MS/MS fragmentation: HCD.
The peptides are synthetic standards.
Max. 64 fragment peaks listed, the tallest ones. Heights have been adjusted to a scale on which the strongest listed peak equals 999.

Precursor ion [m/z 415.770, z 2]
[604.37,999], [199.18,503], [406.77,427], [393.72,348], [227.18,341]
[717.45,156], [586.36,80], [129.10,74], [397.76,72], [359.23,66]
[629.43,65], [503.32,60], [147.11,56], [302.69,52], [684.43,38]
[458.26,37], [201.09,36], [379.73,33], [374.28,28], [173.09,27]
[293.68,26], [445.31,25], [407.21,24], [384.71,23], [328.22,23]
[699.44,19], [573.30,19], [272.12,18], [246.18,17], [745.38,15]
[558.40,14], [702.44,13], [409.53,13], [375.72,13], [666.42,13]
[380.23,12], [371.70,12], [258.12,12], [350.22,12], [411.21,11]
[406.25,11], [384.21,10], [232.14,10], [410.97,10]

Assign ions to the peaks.
147.11 → y1
246.18 → y2
374.28 → y3
503.32 → y4
604.37 → y5
302.69 → y5++
717.45 → y6
359.23 → y6++
227.18 → b2
328.22 → b3
684.43 → b6
129.10 → y1-H2O
586.36 → y5-H2O
293.68 → y5-H2O++
699.44 → y6-H2O
350.22 → y6-H2O++
666.42 → b6-H2O
199.18 → a2
406.77 → p-H2O++
458.26 → internal TEKV

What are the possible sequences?
- LLTEKVK - 99%